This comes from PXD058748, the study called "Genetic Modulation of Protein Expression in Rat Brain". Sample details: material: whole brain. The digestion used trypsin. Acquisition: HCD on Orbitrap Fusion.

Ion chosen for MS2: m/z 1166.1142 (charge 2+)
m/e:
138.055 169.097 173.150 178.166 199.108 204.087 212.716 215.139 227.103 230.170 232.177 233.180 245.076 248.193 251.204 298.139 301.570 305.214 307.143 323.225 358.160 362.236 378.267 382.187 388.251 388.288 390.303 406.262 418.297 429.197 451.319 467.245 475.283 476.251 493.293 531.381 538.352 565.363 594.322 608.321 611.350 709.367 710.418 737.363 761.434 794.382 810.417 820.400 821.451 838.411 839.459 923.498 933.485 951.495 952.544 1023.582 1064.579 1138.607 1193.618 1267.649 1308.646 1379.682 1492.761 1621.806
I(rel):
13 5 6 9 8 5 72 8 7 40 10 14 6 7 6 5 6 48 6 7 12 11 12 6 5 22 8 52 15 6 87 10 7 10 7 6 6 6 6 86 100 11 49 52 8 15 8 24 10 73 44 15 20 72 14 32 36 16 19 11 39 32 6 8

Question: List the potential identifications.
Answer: [+304.2071]-TSDETLLEDAIEVC[+57.0215]K[+304.2071] (prob. 0.99)

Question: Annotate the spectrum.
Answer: 451.32 y1 | 611.35 y2 | 710.42 y3 | 839.46 y4 | 952.54 y5 | 1023.58 y6 | 1138.61 y7 | 1267.65 y8 | 406.26 b1 | 493.29 b2 | 608.32 b3 | 737.36 b4 | 838.41 b5 | 951.50 b6 | 1064.58 b7 | 1193.62 b8 | 1308.65 b9 | 1379.68 b10 | 1492.76 b11 | 1621.81 b12 | 594.32 y2-NH3 | 821.45 y4-H2O | 475.28 b2-H2O | 820.40 b5-H2O | 933.49 b6-H2O | 378.27 a1 | 709.37 a4 | 810.42 a5 | 923.50 a6 | 215.14 internal TL | 245.08 internal DE | 358.16 internal LED | 429.20 internal LEDA | 305.21 tag ion